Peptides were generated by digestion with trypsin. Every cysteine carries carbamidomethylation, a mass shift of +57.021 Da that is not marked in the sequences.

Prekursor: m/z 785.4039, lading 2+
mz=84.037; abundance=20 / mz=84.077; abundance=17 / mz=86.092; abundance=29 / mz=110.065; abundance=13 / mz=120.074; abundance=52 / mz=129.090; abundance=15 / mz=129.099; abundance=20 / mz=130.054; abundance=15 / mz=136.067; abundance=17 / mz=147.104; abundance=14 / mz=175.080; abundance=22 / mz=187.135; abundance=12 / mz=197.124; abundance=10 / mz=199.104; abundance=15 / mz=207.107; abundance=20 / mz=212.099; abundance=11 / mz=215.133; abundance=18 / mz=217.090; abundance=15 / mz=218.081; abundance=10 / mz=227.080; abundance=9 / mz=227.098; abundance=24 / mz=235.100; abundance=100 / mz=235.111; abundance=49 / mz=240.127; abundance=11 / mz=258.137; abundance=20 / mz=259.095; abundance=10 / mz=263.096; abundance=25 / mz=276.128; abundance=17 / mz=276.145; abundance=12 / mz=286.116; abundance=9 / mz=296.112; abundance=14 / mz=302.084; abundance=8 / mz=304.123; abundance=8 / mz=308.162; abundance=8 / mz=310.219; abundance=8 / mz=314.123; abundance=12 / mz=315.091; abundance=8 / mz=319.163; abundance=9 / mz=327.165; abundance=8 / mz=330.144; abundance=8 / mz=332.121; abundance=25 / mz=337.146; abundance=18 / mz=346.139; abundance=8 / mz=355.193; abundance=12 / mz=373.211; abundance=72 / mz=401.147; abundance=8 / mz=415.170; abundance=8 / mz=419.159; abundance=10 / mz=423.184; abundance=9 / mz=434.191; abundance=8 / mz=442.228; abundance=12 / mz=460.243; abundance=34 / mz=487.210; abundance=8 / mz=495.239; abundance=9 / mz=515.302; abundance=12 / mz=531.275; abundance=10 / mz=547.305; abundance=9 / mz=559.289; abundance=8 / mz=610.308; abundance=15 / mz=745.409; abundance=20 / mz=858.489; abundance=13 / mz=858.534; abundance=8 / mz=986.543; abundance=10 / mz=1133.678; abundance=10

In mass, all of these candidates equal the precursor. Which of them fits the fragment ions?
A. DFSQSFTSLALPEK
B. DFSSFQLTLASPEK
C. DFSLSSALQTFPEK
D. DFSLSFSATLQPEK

B
Number of matched b and y ions: 4 for A, 8 for B, 3 for C and 3 for D.

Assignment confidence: 0.99
Explained peaks:
- y1-18, 129.099
- a2, 235.111
- y2-18, 258.137
- b2, 263.096
- y2, 276.145
- b3-18, 332.121
- y3-18, 355.193
- y3, 373.211
- b4-18, 419.159
- y4-18, 442.228
- y4, 460.243
- y5, 531.275
- y7, 745.409
- y8, 858.489
- y9, 986.543